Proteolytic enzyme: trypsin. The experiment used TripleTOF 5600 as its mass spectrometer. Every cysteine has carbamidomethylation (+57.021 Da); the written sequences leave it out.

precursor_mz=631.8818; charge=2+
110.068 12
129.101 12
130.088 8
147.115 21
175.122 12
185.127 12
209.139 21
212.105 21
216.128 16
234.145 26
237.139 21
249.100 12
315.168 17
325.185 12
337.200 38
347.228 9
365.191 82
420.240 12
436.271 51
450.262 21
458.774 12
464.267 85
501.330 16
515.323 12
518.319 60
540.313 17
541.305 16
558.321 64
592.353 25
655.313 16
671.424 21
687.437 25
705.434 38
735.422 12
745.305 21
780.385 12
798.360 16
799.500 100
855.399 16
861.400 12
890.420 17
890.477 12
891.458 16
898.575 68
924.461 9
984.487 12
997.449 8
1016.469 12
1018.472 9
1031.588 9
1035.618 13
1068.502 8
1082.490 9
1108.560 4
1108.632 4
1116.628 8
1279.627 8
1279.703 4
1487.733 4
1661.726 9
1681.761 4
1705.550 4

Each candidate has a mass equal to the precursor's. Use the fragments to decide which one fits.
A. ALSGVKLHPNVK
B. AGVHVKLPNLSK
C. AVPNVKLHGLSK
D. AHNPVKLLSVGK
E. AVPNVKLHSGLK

AGVHVKLPNLSK, choice B. Matched b and y ions stand at 2 for A, 14 for B, 6 for C, 1 for D and 2 for E.

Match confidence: confident
Peak identities: 129.101: y1-18 | 130.088: y1-17 | 147.115: y1 | 234.145: y2 | 315.168: internal NLS | 325.185: internal LPN | 337.200: a4 | 347.228: y3 | 365.191: b4 | 450.262: b9-17^2 | 458.774: b9^2 | 464.267: b5 | 515.323: b10^2 | 518.319: y9^2 | 540.313: y5-18 | 541.305: y5-17 | 558.321: y5 | 592.353: b6 | 687.437: b7-18 | 705.434: b7 | 799.500: y7 | 898.575: y8 | 1035.618: y9